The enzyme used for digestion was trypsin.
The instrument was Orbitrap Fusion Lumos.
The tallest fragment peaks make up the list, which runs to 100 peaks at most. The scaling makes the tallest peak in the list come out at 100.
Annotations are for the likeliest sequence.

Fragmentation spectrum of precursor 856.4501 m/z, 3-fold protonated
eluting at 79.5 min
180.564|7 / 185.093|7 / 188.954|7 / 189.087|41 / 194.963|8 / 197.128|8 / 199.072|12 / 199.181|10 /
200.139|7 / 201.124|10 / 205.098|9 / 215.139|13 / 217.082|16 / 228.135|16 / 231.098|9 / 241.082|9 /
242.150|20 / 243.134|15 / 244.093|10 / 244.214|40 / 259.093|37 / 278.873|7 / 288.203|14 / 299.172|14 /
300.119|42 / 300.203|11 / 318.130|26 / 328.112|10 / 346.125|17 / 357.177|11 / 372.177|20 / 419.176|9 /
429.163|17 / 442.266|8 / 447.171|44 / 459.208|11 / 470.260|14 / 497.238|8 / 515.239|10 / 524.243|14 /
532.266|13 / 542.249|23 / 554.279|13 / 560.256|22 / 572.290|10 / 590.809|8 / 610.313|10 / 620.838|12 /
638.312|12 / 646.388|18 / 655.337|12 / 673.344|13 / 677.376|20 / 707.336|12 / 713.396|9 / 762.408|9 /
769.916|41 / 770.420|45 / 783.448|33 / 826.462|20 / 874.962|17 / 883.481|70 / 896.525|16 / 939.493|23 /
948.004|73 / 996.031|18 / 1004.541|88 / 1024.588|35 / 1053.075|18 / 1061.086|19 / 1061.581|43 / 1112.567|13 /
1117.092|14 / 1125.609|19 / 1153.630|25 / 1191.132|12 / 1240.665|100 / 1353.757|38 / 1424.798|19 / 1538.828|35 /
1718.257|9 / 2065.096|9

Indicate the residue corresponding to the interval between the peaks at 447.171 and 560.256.
Observed 113.085, residue mass 113.084, matched to leucine or isoleucine (L/I).

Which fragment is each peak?
646.39 = y5, 783.45 = y6, 896.53 = y7, 1024.59 = y9, 1153.63 = y10, 1240.67 = y11, 620.84 = y11²⁺, 1353.76 = y12, 677.38 = y12²⁺, 1424.80 = y13, 1538.83 = y14, 769.92 = y14²⁺, 826.46 = y15²⁺, 883.48 = y16²⁺, 948.00 = y17²⁺, 1004.54 = y18²⁺, 1061.09 = y19²⁺, 1125.61 = y20²⁺, 189.09 = b2, 318.13 = b3, 447.17 = b4, 560.26 = b5, 673.34 = b6, 200.14 = y3-NH3²⁺, 874.96 = y16-NH3²⁺, 939.49 = y17-NH3²⁺, 996.03 = y18-NH3²⁺, 1117.09 = y20-NH3²⁺, 300.12 = b3-H2O, 429.16 = b4-H2O, 542.25 = b5-H2O, 655.34 = b6-H2O, 419.18 = a4, 197.13 = internal TL-H2O, 199.07 = internal SE-H2O, 201.12 = internal IS, 215.14 = internal TL, 217.08 = internal SE, 228.14 = internal NI, 231.10 = internal ET, 241.08 = internal EE-H2O, 242.15 = internal GAL, 243.13 = internal EL, 244.09 = internal EN, 259.09 = internal EE, 299.17 = internal INA, 328.11 = internal SEE-H2O, 346.13 = internal SEE, 357.18 = internal LEN, 372.18 = internal EEL, 459.21 = internal SEEL, 470.26 = internal LLEN, 770.42 = y14²⁺ 13C, 1061.58 = y19²⁺ 13C

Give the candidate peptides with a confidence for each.
TSEELLENINAISEGALHETLRK (99%)

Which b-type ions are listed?
b2, b3, b4, b5 and b6.

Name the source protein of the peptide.
Nucleolar protein 56 (EHI_122740, C4M5N2), residues 54 to 76.

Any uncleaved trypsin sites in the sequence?
The number of missed sites is 1: after R22.